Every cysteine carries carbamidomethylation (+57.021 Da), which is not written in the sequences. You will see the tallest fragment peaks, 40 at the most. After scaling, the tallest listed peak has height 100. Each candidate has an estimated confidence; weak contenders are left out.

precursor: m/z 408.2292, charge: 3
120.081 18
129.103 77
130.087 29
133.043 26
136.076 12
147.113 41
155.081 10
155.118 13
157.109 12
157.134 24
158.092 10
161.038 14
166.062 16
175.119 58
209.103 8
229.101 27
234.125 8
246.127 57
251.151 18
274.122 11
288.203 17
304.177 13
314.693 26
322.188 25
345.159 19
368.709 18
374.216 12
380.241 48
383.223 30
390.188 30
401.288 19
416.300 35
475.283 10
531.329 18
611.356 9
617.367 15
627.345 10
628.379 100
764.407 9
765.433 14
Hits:
- CLAIHPDKIR - very strong, 99%
Modified residues: only the fixed ones | Chemical formula: C53H91N17O14S | Calculated monoisotopic mass: 1221.6652 Da | Precursor error: +0.5 ppm | Matched intensity: 52% | Bonds covered: 8 of 9 | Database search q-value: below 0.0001 | Protein match: Echinoderm microtubule-associated protein-like 4 (EML4, Q9HC35) | Position in protein: 314-323 | Observed mass: 1221.666 Da | Residues the ladder does not order: C1-L2
Assigned peaks: 133.043: a1, 157.109: y1-H2O, 158.092: y1-NH3, 175.119: y1, 246.127: a2, 251.151: internal-IH, 274.122: b2, 288.203: y2, 314.693: y5++, 322.188: internal-AIH, 345.159: b3, 374.216: y6-H2O++, 383.223: y6++, 416.300: y3, 475.283: y8++, 531.329: y4, 611.356: y5-NH3, 628.379: y5, 765.433: y6

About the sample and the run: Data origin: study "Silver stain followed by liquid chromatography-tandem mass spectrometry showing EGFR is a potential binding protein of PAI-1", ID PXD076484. The sample was sourced from Homo sapiens. Proteolysis was carried out with trypsin. Peptides were fragmented with HCD and the spectra were recorded on Q Exactive Plus.